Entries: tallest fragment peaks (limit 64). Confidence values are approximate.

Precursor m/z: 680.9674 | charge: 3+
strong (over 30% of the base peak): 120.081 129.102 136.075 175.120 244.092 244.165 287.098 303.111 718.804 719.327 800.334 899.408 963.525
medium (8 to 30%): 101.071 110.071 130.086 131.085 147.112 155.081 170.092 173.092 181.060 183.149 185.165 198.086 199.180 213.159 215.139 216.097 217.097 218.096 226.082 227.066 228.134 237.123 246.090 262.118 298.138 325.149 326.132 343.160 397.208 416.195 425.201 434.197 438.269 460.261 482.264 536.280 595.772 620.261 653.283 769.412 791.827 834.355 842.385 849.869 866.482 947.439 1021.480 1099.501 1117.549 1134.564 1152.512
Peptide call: QDVVYMDEMAHFDRER - almost certain, 99%
Modified residues: none; Elemental formula: C86H129N25O29S2; Precursor mass error: -1.3 ppm; Intensity explained: 40%; Backbone bonds with an ion: 8 of 15; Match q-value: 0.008; Observed mass: 2039.880 Da
Fragment annotation:
m/z 101.071: a1
m/z 110.071: imm H
m/z 120.081: imm F
m/z 136.075: imm Y
m/z 175.120: y1
m/z 216.097: a2
m/z 226.082: b2-H2O
m/z 227.066: b2-NH3
m/z 244.092: b2
m/z 325.149: b3-H2O
m/z 326.132: b3-NH3
m/z 343.160: b3
m/z 425.201: b4-NH3
m/z 460.261: y3
m/z 595.772: y9 2+
m/z 653.283: y10 2+
m/z 718.804: y11 2+
m/z 791.827: y12-NH3 2+
m/z 800.334: y12 2+
m/z 842.385: y6-NH3
m/z 849.869: y13 2+
m/z 899.408: y14 2+

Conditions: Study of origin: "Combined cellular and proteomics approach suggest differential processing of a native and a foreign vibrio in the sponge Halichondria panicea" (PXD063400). The study compares how cells of the sponge Halichondria panicea respond to a native Vibrio isolate (Hal 281, from the sponge) and a foreign Vibrio isolate (NJ 1, from Nematostella vectensis). Whole sponges were incubated with either isolate or without added bacteria (seawater control) for 30 or 60 min, with 4 individuals per group. Dissociated sponge cell fractions were then analysed by label-free proteomics. The sample: organism: Halichondria panicea; material: dissociated sponge cells. Protease for the digest: trypsin. Instrument: Q Exactive Plus (fragmentation by HCD).